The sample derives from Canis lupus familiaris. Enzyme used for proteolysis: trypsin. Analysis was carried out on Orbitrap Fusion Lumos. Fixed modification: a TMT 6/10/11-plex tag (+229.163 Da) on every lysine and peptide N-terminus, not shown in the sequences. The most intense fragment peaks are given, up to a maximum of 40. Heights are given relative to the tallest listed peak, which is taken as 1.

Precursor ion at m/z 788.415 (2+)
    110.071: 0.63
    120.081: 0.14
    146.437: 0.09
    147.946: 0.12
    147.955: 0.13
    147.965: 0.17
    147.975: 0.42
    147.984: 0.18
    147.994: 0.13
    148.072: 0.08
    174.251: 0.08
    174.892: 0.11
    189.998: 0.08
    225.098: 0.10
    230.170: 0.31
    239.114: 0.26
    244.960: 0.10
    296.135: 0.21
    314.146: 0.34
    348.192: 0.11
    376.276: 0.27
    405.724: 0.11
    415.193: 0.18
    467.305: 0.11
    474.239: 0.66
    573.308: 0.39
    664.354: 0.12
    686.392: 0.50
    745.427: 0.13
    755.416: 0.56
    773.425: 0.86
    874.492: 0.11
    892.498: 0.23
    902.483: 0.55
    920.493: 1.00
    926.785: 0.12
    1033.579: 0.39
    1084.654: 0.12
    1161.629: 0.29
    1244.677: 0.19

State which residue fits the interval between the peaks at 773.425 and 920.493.
The difference is 147.068, which corresponds to phenylalanine (F), residue mass 147.068.

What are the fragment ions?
[(314.15, "y3"), (415.19, "y4"), (474.24, "b2"), (573.31, "b3"), (686.39, "b4"), (773.43, "b5"), (920.49, "b6"), (1033.58, "b7"), (1161.63, "b8"), (296.14, "y3-H2O"), (755.42, "b5-H2O"), (902.48, "b6-H2O"), (1244.68, "b9-H2O"), (745.43, "a5"), (892.50, "a6"), (225.10, "internal HS"), (239.11, "internal TH"), (348.19, "internal LSF"), (110.07, "immonium H"), (120.08, "immonium F"), (230.17, "whole tag")]

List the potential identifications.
{"EDVLSFIQTHSA": 0.99}

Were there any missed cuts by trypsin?
No site was missed.

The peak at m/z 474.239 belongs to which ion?
The peak at m/z 474.239 is b2: the first 2 residues (ED), charge 1+.

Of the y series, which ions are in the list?
y3 and y4.

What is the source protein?
E3 ubiquitin-protein ligase RNF8 (RNF8, A0A8P0P271), residues 1262 to 1273 (not unique: other genes encoding it, 1).